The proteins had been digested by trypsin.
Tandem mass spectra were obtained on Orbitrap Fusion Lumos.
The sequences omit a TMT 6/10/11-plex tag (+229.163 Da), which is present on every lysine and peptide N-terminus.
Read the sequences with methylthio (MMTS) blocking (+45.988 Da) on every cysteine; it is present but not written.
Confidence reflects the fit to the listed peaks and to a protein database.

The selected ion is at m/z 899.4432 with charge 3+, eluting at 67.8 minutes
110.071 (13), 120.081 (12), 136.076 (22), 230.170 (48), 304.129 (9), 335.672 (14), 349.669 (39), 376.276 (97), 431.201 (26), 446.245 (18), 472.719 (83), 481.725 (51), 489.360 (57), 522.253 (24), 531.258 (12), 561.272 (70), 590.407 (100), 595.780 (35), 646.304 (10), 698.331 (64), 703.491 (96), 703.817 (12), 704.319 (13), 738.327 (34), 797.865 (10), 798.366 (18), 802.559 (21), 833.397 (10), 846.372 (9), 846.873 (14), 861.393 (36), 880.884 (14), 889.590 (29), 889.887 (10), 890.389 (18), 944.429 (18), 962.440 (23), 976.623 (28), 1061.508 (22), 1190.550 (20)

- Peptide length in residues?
  Peptide length = 19 residues.

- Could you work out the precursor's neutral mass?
  Multiplying (m/z − 1.00728) by 3 gives a neutral mass of 2695.308 Da.

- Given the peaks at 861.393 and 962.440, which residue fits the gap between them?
  Peak-to-peak difference 101.047; matches threonine (T), residue mass 101.048.

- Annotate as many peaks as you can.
  110.071 -> Imm-H; 120.081 -> Imm-F; 136.076 -> Imm-Y; 230.170 -> intact tag; 349.669 -> b4++; 376.276 -> y1; 431.201 -> b5++; 446.245 -> b2; 472.719 -> b6-H2O++; 481.725 -> b6++; 489.360 -> y2; 522.253 -> b7-H2O++; 531.258 -> b7++; 561.272 -> b3; 590.407 -> y3; 595.780 -> b8++; 646.304 -> b9++; 698.331 -> b4; 703.491 -> y4; 703.817 -> b10++; 704.319 -> b10++ iso1; 738.327 -> b11-H3PO4++; 802.559 -> y5; 833.397 -> a5; 861.393 -> b5; 889.590 -> y6; 944.429 -> b6-H2O; 962.440 -> b6; 976.623 -> y7; 1061.508 -> b7; 1190.550 -> b8

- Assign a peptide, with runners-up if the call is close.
  TDDHYTVETDS(+79.97)FSSVLTIK
Estimated confidence: 98%

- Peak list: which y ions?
  y1, y2, y3, y4, y5, y6 and y7.

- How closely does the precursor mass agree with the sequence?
  By calculation the m/z is 899.4418, which means an error of +1.6 ppm.

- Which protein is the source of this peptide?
  Titin (Ttn, A2ASS6), residues 19342 to 19360.

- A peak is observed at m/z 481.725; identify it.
  For m/z 481.725, the assignment is b6++: the first 6 residues (TDDHYT), charge 2+.